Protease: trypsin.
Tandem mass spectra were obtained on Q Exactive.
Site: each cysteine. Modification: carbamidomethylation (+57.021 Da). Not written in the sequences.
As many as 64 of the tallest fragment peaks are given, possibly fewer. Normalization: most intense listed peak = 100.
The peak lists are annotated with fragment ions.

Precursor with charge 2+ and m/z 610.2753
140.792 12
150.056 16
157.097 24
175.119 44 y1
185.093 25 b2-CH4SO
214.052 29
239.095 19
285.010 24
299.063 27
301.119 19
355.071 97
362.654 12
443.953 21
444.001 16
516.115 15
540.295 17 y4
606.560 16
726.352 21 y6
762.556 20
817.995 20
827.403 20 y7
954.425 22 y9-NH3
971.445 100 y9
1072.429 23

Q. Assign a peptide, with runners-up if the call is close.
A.
- TM(+15.99)GSTGEVHER (confidence 99%)

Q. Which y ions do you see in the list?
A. y1, y4, y6, y7 and y9.